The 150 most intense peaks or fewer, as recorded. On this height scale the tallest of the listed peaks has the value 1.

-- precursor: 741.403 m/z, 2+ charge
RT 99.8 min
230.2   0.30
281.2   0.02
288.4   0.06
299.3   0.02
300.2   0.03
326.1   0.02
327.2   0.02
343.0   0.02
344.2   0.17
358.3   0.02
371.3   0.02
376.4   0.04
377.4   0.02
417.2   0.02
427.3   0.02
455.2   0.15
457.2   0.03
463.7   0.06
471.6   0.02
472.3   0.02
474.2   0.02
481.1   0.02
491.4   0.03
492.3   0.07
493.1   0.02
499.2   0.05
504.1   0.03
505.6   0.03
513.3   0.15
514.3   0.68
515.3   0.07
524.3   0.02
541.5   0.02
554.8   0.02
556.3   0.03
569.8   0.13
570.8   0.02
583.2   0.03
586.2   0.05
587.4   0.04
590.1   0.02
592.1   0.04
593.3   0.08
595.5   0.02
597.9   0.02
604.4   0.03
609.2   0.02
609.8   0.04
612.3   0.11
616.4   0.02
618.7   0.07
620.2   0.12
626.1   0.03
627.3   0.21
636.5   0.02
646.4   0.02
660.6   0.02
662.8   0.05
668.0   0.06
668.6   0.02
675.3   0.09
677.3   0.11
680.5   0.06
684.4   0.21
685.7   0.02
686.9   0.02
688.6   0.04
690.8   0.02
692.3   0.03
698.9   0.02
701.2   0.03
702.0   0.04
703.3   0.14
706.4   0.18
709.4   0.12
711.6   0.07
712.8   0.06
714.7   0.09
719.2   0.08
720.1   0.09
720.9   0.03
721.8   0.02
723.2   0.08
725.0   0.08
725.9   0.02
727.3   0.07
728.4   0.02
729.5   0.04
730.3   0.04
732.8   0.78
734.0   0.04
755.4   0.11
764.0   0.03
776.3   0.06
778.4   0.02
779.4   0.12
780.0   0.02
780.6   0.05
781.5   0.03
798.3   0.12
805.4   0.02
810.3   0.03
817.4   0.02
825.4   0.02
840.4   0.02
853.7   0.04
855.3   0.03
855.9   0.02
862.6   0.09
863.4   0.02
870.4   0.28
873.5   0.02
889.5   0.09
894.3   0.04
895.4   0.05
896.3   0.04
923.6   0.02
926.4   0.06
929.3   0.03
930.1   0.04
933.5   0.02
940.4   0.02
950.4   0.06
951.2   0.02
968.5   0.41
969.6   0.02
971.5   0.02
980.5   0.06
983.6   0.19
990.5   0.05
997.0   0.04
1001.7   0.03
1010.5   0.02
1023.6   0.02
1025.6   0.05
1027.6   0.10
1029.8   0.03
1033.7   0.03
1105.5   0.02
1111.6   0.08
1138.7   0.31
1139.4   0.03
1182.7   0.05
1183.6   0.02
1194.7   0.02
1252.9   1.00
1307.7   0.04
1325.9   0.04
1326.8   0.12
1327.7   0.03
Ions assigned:
514.3 y_4
684.4 y_6 +GL
755.4 y_7 +A
870.4 y_8 +D
983.6 y_9 +L
1111.6 y_10 +Q
300.2 b_3 +VEA
371.3 b_4 +A
499.2 b_5 +Q
612.3 b_6 +L
727.3 b_7 +D
798.3 b_8 +A
855.3 b_9 +G
968.5 b_10 +L
1307.7 b_13 +PEL
709.4 b_7-H2O
950.4 b_10-H2O
627.3 y_5 or y_12++
732.8 p-H2O++
515.3 y_4 iso1
728.4 b_7 iso1
951.2 b_10-H2O iso1
969.6 b_10 iso1
Candidates:
- VEAAQLDAGLPELR	high
Monoisotopic mass: 1480.7886 Da; Bonds covered: 9 of 13; Protein match: Phosphoglycerate dehydrogenase (PAPYR_6384, A0ABQ8UHT1); Position in protein: 78-91; Organism: Paratrimastix pyriformis; Residues whose order the peaks leave open: V1-A3, P11-L13

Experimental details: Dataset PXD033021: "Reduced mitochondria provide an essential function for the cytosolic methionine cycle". Taxonomy: Paratrimastix pyriformis. Digestion of the proteins employed trypsin. Fragmentation by CID; spectra measured on Orbitrap Fusion. MS2 resolution: low (0.5 m/z tolerance).